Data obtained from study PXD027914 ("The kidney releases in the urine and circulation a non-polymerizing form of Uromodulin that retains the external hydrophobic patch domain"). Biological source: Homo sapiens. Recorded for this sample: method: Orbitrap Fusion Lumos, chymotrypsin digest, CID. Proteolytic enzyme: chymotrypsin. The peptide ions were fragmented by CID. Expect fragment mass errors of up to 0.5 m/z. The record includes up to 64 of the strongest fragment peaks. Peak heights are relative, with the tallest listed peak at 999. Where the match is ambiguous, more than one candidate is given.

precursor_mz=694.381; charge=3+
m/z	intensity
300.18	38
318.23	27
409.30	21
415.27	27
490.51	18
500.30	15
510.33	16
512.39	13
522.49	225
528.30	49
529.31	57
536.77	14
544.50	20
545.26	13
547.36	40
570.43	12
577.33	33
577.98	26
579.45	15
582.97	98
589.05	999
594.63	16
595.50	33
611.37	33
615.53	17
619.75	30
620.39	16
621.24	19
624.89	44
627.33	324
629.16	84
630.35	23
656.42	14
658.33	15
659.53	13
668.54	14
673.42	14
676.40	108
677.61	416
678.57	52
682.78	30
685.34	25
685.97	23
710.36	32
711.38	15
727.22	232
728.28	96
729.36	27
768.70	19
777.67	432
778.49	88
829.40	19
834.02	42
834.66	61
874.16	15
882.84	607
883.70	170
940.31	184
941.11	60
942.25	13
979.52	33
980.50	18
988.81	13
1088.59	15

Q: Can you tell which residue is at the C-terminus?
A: The residue is lysine (K).

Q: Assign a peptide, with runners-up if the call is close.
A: DSDPITVTVPVEVSRKNPK
Confidence in the match: very high

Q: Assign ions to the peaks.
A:
- y10++, 577.33
- y12++, 677.61
- y13++, 727.22
- y14++, 777.67
- y15++, 834.02
- y16++, 882.84
- y16+++, 589.05
- y17++, 940.31
- b3, 318.23
- b5, 528.30
- b6, 629.16
- b7-H2O, 710.36
- y16-H2O+++ or y16-NH3+++, 582.97
- b12++ or y11++, 627.33
- b6 isotope, 630.35
- b7-H2O isotope, 711.38